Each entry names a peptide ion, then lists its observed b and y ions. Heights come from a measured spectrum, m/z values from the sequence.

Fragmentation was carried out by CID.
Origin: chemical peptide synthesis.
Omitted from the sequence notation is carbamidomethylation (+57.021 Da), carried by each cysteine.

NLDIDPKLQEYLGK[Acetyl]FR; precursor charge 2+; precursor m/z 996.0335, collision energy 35
<p m="343.161" h="40"/> <b3>
<p m="456.245" h="20"/> <b4>
<p m="492.293" h="20"/> <y3>
<p m="549.314" h="80"/> <y4>
<p m="571.272" h="90"/> <b5>
<p m="662.398" h="70"/> <y5>
<p m="710.901" h="1000"/> <y11(2+)>
<p m="768.414" h="20"/> <y12(2+)>
<p m="825.462" h="200"/> <y6>
<p m="882.470" h="70"/> <y14(2+)>
<p m="909.504" h="40"/> <b8>
<p m="939.012" h="20"/> <y15(2+)>
<p m="954.504" h="100"/> <y7>
<p m="1037.563" h="20"/> <b9>
<p m="1082.563" h="160"/> <y8>
<p m="1166.605" h="20"/> <b10>
<p m="1195.647" h="180"/> <y9>
<p m="1323.742" h="20"/> <y10>
<p m="1420.795" h="750"/> <y11>
<p m="1442.753" h="20"/> <b12>
<p m="1535.822" h="90"/> <y12>
<p m="1669.880" h="10"/> <b14>

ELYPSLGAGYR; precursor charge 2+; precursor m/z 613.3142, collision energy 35
<p m="243.134" h="90"/> <b2>
<p m="338.182" h="10"/> <y2>
<p m="395.204" h="120"/> <y3>
<p m="406.197" h="180"/> <b3>
<p m="410.719" h="760"/> <y8(2+)>
<p m="466.241" h="60"/> <y4>
<p m="492.251" h="380"/> <y9(2+)>
<p m="523.262" h="380"/> <y5>
<p m="590.282" h="20"/> <b5>
<p m="636.346" h="80"/> <y6>
<p m="703.366" h="30"/> <b6>
<p m="723.378" h="40"/> <y7>
<p m="820.431" h="1000"/> <y8>
<p m="983.495" h="160"/> <y9>
<p m="1051.510" h="10"/> <b10>

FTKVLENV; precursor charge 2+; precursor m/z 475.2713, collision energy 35
<p m="232.129" h="330"/> <y2>
<p m="249.123" h="430"/> <b2>
<p m="351.213" h="10"/> <y6(2+)>
<p m="359.710" h="30"/> <b6(2+)>
<p m="361.172" h="350"/> <y3>
<p m="377.218" h="170"/> <b3>
<p m="401.737" h="20"/> <y7(2+)>
<p m="416.732" h="1000"/> <b7(2+)>
<p m="573.324" h="140"/> <y5>
<p m="589.371" h="570"/> <b5>
<p m="701.419" h="750"/> <y6>
<p m="718.413" h="590"/> <b6>
<p m="802.467" h="110"/> <y7>
<p m="832.456" h="380"/> <b7>

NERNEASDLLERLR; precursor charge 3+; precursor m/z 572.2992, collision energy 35
<p m="175.119" h="50"/> <y1>
<p m="222.656" h="120"/> <y3(2+)>
<p m="244.093" h="10"/> <b2>
<p m="287.177" h="10"/> <y4(2+)>
<p m="288.203" h="40"/> <y2>
<p m="343.719" h="30"/> <y5(2+)>
<p m="400.194" h="1000"/> <b3>
<p m="401.178" h="390"/> <b7(2+)>
<p m="444.304" h="20"/> <y3>
<p m="457.775" h="30"/> <y7(2+)>
<p m="458.691" h="50"/> <b8(2+)>
<p m="501.291" h="60"/> <y8(2+)>
<p m="514.237" h="40"/> <b4>
<p m="515.233" h="30"/> <b9(2+)>
<p m="536.809" h="290"/> <y9(2+)>
<p m="601.330" h="50"/> <y10(2+)>
<p m="643.279" h="120"/> <b5>
<p m="658.352" h="170"/> <y11(2+)>
<p m="686.431" h="30"/> <y5>
<p m="714.317" h="220"/> <b6>
<p m="770.889" h="150"/> <b13(2+)>
<p m="801.349" h="20"/> <b7>
<p m="916.375" h="490"/> <b8>
<p m="1029.460" h="40"/> <b9>
<p m="1271.586" h="30"/> <b11>

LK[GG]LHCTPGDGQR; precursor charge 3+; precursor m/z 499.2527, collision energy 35
<p m="303.690" h="50"/> <b4(2+)>
<p m="315.154" h="490"/> <y6(2+)>
<p m="356.229" h="70"/> <b2>
<p m="360.199" h="150"/> <y3>
<p m="365.678" h="70"/> <y7(2+)>
<p m="383.705" h="120"/> <b5(2+)>
<p m="434.229" h="720"/> <b6(2+)>
<p m="445.693" h="60"/> <y8(2+)>
<p m="469.313" h="40"/> <b3>
<p m="475.226" h="110"/> <y4>
<p m="482.755" h="40"/> <b7(2+)>
<p m="511.266" h="20"/> <b8(2+)>
<p m="514.222" h="70"/> <y9(2+)>
<p m="532.247" h="140"/> <y5>
<p m="568.779" h="80"/> <b9(2+)>
<p m="570.764" h="310"/> <y10(2+)>
<p m="597.290" h="30"/> <b10(2+)>
<p m="606.372" h="160"/> <b4>
<p m="629.300" h="1000"/> <y6>
<p m="661.320" h="10"/> <b11(2+)>
<p m="691.833" h="180"/> <y11(2+)>
<p m="730.348" h="80"/> <y7>
<p m="766.403" h="20"/> <b5>
<p m="867.451" h="130"/> <b6>
<p m="890.378" h="30"/> <y8>

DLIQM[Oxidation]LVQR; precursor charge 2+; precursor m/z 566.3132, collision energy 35
<p m="175.119" h="110"/> <y1>
<p m="229.118" h="250"/> <b2>
<p m="303.178" h="520"/> <y2>
<p m="342.202" h="240"/> <b3>
<p m="395.716" h="230"/> <y6(2+)>
<p m="402.246" h="370"/> <y3>
<p m="452.258" h="720"/> <y7(2+)>
<p m="470.261" h="80"/> <b4>
<p m="508.800" h="40"/> <y8(2+)>
<p m="515.330" h="210"/> <y4>
<p m="617.296" h="140"/> <b5>
<p m="662.365" h="430"/> <y5>
<p m="730.380" h="270"/> <b6>
<p m="790.424" h="1000"/> <y6>
<p m="829.449" h="510"/> <b7>
<p m="903.508" h="170"/> <y7>
<p m="957.507" h="300"/> <b8>

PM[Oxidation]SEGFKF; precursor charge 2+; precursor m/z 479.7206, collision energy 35
<p m="166.086" h="290"/> <y1>
<p m="245.095" h="400"/> <b2>
<p m="294.181" h="260"/> <y2>
<p m="314.160" h="80"/> <y5(2+)>
<p m="332.127" h="90"/> <b3>
<p m="357.676" h="20"/> <y6(2+)>
<p m="397.181" h="160"/> <b7(2+)>
<p m="431.194" h="50"/> <y7(2+)>
<p m="441.250" h="50"/> <y3>
<p m="461.170" h="420"/> <b4>
<p m="498.271" h="190"/> <y4>
<p m="518.192" h="60"/> <b5>
<p m="627.314" h="60"/> <y5>
<p m="665.260" h="1000"/> <b6>
<p m="714.346" h="680"/> <y6>
<p m="793.355" h="460"/> <b7>
<p m="861.381" h="160"/> <y7>

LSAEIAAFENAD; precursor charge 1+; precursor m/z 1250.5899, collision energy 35
<p m="514.287" h="20"/> <b5>
<p m="585.324" h="20"/> <b6>
<p m="595.236" h="20"/> <y5>
<p m="656.361" h="90"/> <b7>
<p m="666.273" h="50"/> <y6>
<p m="737.310" h="70"/> <y7>
<p m="803.430" h="140"/> <b8>
<p m="850.394" h="20"/> <y8>
<p m="932.472" h="140"/> <b9>
<p m="979.437" h="10"/> <y9>
<p m="1046.515" h="220"/> <b10>
<p m="1050.474" h="20"/> <y10>
<p m="1117.552" h="1000"/> <b11>